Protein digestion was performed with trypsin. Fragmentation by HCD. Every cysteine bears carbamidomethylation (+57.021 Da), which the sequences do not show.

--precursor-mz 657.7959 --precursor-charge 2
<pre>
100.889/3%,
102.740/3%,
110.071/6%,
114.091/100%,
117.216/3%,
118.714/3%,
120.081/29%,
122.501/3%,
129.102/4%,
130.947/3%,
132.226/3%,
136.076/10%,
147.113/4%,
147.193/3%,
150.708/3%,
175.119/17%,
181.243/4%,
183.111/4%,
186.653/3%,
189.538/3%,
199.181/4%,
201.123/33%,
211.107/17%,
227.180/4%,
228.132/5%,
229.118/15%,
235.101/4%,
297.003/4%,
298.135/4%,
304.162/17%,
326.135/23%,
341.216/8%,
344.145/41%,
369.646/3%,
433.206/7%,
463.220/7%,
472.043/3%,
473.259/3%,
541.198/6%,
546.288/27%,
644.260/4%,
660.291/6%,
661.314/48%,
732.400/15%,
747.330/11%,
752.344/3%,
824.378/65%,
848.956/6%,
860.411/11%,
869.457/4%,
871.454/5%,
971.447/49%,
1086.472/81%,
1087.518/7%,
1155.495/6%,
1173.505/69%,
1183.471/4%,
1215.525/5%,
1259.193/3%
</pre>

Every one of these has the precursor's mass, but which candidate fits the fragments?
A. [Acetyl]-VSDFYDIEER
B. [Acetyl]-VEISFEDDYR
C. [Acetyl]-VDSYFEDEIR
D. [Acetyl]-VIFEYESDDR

A ([Acetyl]-VSDFYDIEER). Matched b and y ion counts: 11 for A, 2 for B, 5 for C and 2 for D.

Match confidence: secure, 99%
Marked peaks:
ion	m/z
a1	114.091
y8	1086.472
y9	1173.505
y6	824.378
y7	971.447
y5	661.314
b3	344.145
a2	201.123
immonium F	120.081
y4	546.288
b3-H2O	326.135
y2	304.162
b2-H2O	211.107
y1	175.119
b2	229.118
immonium Y	136.076
y3	433.206
y9-H2O	1155.495